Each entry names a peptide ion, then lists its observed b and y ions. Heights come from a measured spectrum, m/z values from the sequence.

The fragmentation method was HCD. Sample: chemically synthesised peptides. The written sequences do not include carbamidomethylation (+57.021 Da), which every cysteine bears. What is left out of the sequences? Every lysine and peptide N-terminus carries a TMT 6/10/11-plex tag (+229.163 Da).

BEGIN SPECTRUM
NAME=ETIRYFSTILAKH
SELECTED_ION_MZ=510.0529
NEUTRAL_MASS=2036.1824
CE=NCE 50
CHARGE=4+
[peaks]
	156.0768	1000 "y1"
	257.1710	40 "y2^2"
	292.6895	20 "y3^2"
	359.2128	150 "b1"
	365.2265	280 "b4^2"
	446.7581	70 "b5^2"
	460.2605	210 "b2"
	513.3347	150 "y2"
	520.2924	70 "b6^2"
	563.8083	110 "b7^2"
	573.3445	120 "b3"
	584.3718	100 "y3"
	614.3322	100 "b8^2"
	670.8742	20 "b9^2"
	697.4558	40 "y4"
	729.4457	20 "b4"
	1227.6571	10 "b8"
END SPECTRUM

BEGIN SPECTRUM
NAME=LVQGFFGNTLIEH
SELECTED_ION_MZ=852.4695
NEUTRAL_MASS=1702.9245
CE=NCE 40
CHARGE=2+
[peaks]
	156.0768	1000 "y1"
	285.1194	260 "y2"
	343.2543	440 "b1"
	442.3227	440 "b2"
	570.3813	420 "b3"
	627.4027	510 "b4"
	774.4711	760 "b5"
	921.5396	420 "b6"
	978.5610	280 "b7"
	1092.6040	290 "b8"
	1193.6516	110 "b9"
	1306.7357	80 "b10"
END SPECTRUM

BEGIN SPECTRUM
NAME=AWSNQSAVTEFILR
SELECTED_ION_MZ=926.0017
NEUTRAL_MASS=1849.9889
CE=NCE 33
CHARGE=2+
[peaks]
	175.1190	620 "y1"
	288.2030	100 "y2"
	301.2073	1000 "b1"
	401.2871	70 "y3"
	487.2866	450 "b2"
	548.3555	360 "y4"
	574.3187	190 "b3"
	688.3616	160 "b4"
	778.4457	130 "y6"
	816.4202	150 "b5"
	877.5142	90 "y7"
	903.4522	110 "b6"
	948.5513	100 "y8"
	974.4893	210 "b7"
	1035.5834	170 "y9"
	1073.5577	160 "b8"
	1163.6418	60 "y10"
	1174.6053	60 "b9"
	1277.6848	90 "y11"
	1303.6479	100 "b10"
	1364.7168	160 "y12"
	1450.7164	50 "b11"
	1550.7961	120 "y13"
	1563.8004	30 "b12"
	1676.8845	30 "b13"
END SPECTRUM

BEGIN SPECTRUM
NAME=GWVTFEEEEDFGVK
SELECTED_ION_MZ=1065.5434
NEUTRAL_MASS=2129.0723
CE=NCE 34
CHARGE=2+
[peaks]
	287.1917	260 "b1"
	376.2757	1000 "y1"
	473.2710	660 "b2"
	475.3441	170 "y2"
	532.3656	410 "y3"
	572.3394	710 "b3"
	673.3871	440 "b4"
	679.4340	1000 "y4"
	794.4610	230 "y5"
	820.4555	200 "b5"
	923.5035	160 "y6"
	949.4981	280 "b6"
	1052.5461	170 "y7"
	1078.5406	190 "b7"
	1181.5887	150 "y8"
	1207.5833	100 "b8"
	1310.6313	110 "y9"
	1336.6259	70 "b9"
	1451.6528	260 "b10"
	1457.6997	100 "y10"
	1558.7474	140 "y11"
	1598.7212	40 "b11"
	1655.7427	40 "b12"
	1657.8158	60 "y12"
	1754.8112	40 "b13"
END SPECTRUM

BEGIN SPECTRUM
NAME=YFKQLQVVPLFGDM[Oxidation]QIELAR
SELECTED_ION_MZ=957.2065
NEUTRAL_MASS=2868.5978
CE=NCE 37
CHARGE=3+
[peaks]
	175.1190	50 "y1"
	246.1561	20 "y2"
	359.2401	50 "y3"
	393.2336	40 "b1"
	449.2836	40 "b3^2"
	488.2827	20 "y4"
	513.3129	160 "b4^2"
	540.3019	20 "b2"
	569.8549	220 "b5^2"
	601.3668	20 "y5"
	633.8842	1000 "b6^2"
	683.4184	520 "b7^2"
	703.3608	10 "y12^2"
	729.4254	20 "y6"
	732.9526	250 "b8^2"
	838.0210	10 "b10^2"
	876.4608	10 "y7"
	897.5599	10 "b3"
	1025.6184	20 "b4"
	1048.5092	10 "y9"
	1138.7025	10 "b5"
	1195.5776	10 "y10"
	1266.7611	30 "b6"
	1365.8295	20 "b7"
	1405.7144	30 "y12"
	1464.8979	20 "b8"
END SPECTRUM

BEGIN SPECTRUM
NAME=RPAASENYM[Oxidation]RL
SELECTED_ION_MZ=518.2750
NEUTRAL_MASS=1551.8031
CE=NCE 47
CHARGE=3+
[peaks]
	132.1019	70 "y1"
	193.6393	150 "b1^2"
	277.6842	80 "b3^2"
	288.2030	140 "y2"
	313.2028	90 "b4^2"
	356.7188	190 "b5^2"
	386.2713	180 "b1"
	421.2401	750 "b6^2"
	435.2384	40 "y3"
	478.2616	1000 "b7^2"
	483.3241	20 "b2"
	554.3612	40 "b3"
	559.7932	100 "b8^2"
	625.3983	30 "b4"
	712.4304	40 "b5"
	841.4730	110 "b6"
	955.5159	150 "b7"
END SPECTRUM

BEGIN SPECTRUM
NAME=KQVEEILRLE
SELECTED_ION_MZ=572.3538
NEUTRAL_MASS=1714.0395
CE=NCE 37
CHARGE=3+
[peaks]
	148.0604	130 "y1"
	261.1445	150 "y2"
	294.2177	240 "b1^2"
	358.2470	420 "b2^2"
	407.7812	200 "b3^2"
	417.2456	70 "y3"
	472.3025	330 "b4^2"
	530.3297	90 "y4"
	536.8238	1000 "b5^2"
	587.4281	50 "b1"
	593.3658	630 "b6^2"
	643.4138	170 "y5"
	649.9078	260 "b7^2"
	772.4564	190 "y6"
	901.4989	130 "y7"
	1000.5673	90 "y8"
	1072.6403	20 "b5"
	1128.6259	70 "y9"
END SPECTRUM

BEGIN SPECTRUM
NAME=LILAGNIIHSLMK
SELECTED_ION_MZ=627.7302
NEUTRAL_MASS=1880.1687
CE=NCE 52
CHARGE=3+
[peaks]
	343.2543	900 "b1"
	376.2757	370 "y1"
	456.3383	1000 "b2"
	507.3162	310 "y2"
	569.4224	800 "b3"
	620.4003	150 "y3"
	640.4595	450 "b4"
	697.4810	600 "b5"
	707.4323	250 "y4"
	811.5239	670 "b6"
	844.4912	50 "y5"
	924.6080	80 "b7"
	1037.6920	20 "b8"
END SPECTRUM

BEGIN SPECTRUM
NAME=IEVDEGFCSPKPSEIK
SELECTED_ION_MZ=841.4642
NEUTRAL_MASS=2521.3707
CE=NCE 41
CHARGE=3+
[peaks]
	343.2543	650 "b1"
	376.2757	770 "y1"
	472.2969	1000 "b2"
	489.3598	410 "y2"
	571.3653	250 "b3"
	580.3762	40 "y6^2"
	618.4024	120 "y3"
	628.9026	230 "y7^2"
	672.4186	80 "y8^2"
	686.3922	760 "b4"
	705.4344	130 "y4"
	752.4339	50 "y9^2"
	802.4872	990 "y5"
	815.4348	240 "b5"
	825.9681	10 "y10^2"
	854.4788	50 "y11^2"
	860.9526	70 "b11^2"
	872.4563	330 "b6"
	919.0001	40 "y12^2"
	952.9951	10 "b13^2"
	976.5136	20 "y13^2"
	1017.5164	30 "b14^2"
	1019.5247	170 "b7"
	1026.0479	10 "y14^2"
	1090.5691	20 "y15^2"
	1159.7451	30 "y6"
	1179.5553	100 "b8"
	1256.7979	60 "y7"
	1266.5874	80 "b9"
	1343.8298	30 "y8"
	1363.6401	10 "b10"
END SPECTRUM